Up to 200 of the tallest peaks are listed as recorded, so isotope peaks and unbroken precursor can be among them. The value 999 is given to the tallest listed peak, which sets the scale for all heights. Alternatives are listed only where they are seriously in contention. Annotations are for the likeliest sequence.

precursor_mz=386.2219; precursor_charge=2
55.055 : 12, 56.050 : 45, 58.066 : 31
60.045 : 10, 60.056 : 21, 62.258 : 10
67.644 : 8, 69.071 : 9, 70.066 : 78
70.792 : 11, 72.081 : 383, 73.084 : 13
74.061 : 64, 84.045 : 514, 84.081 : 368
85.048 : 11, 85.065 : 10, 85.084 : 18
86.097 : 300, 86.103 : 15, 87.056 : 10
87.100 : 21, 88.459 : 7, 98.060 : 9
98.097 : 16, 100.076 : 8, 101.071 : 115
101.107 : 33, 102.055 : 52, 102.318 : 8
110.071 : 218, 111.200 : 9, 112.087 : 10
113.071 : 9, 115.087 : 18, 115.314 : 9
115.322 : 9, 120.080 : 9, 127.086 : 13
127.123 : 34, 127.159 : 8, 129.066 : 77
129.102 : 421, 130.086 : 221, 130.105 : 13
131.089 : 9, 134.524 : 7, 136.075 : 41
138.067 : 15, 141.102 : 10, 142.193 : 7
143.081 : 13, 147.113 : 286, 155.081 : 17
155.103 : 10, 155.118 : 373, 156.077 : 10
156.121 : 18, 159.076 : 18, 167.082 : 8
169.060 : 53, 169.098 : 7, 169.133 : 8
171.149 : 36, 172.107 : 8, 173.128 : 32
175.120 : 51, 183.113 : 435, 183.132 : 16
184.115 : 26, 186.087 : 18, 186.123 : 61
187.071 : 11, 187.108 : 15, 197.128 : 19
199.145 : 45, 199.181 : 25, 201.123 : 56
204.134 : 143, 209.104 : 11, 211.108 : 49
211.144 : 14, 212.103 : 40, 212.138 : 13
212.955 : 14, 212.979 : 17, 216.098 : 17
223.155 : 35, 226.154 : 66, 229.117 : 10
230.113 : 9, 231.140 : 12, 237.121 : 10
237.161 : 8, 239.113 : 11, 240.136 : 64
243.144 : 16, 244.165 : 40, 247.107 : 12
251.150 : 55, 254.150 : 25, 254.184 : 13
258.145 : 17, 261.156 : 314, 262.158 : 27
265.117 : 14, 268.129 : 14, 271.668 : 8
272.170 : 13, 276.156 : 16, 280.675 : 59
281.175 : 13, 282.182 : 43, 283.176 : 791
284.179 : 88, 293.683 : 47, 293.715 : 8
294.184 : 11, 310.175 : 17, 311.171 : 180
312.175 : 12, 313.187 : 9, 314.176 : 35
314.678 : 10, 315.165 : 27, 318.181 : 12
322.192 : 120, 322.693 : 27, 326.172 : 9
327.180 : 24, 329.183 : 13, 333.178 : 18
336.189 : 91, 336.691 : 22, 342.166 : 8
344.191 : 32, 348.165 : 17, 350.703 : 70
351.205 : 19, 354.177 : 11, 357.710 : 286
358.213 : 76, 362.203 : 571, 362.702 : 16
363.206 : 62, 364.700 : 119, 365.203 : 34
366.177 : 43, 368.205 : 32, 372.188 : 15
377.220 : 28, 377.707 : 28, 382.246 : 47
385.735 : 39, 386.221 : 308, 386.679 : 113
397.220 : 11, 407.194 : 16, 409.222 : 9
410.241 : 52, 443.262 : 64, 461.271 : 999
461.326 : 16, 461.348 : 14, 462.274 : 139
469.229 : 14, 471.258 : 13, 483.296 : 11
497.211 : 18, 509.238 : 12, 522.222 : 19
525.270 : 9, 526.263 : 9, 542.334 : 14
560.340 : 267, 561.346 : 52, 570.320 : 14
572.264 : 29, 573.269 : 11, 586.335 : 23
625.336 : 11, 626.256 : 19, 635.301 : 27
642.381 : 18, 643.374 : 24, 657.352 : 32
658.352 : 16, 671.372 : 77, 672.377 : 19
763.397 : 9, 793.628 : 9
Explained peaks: imm V (72.081), imm V 13C (73.084), imm T (74.061), imm K-17 (84.081), imm K-17 13C (85.084), a2 (101.071), imm K (101.107), int(AT(-h2o)-28) (127.086), b2 (129.066), y1-18 (129.102), y1-17 (130.086), y1-18 13C (130.105), y1-17 13C (131.089), y1 (147.113), int(AT(-h2o)) (155.081), int(T(-h2o)V-28) (155.118), int(T(-h2o)V-28) 13C (156.121), int(TG) (159.076), int(VV-28) (171.149), int(VT-28) (173.128), int(T(-h2o)V) (183.113), int(T(-h2o)V) 13C (184.115), y2-18 (186.123), y2-17 (187.108), int(VV) (199.145), int(VT) (201.123), y2 (204.134), b3 (212.103), int(TGG) (216.098), y5^2 (231.140), int(VTG-18) (240.136), y3-18 (243.144), int(AT(-h2o)V) (254.150), int(VTG) (258.145), y3 (261.156), y3 13C (262.158), y6-18^2 (271.668), y6^2 (280.675), y6^2 13C (281.175), int(T(-h2o)VV) (282.182), a4 (283.176), a4 13C (284.179), b4 (311.171), b4 13C (312.175), y7-18^2 (313.187), int(VTGG) (315.165), y7^2 (322.192), y7^2 13C (322.693), y4-18 (344.191), y8^2 (357.710), y8^2 13C (358.213), y4 (362.203), y4 13C (363.206), parent-18^2 (377.220), parent-17^2 (377.707), a5 (382.246), parent^2 (386.221), b5 (410.241), y5-18 (443.262), y5 (461.271), y5 13C (462.274), y6-18 (542.334), y6 (560.340), y6 13C (561.346), b8 (625.336), y7 (643.374)
Sequences that fit:
1) GAT(-h2o)VVTGGK: probable, 90%
Calculated monoisotopic mass: 770.4287 Da
Error: +0.8 ppm
Share of listed intensity explained: 69%
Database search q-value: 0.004
Protein match: Succinate-semialdehyde dehydrogenase (ALDH5A1, A0AAA9TXM1)
Species: Bos taurus
Measured neutral mass: 770.429 Da

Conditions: The analysed material came from Bos taurus. Sample conditions: strain: German Holstein; material: kidney cortex and medulla; medium: total mixed ration, 15% crude protein. The protease here was trypsin. Analysis was carried out on Q Exactive HF.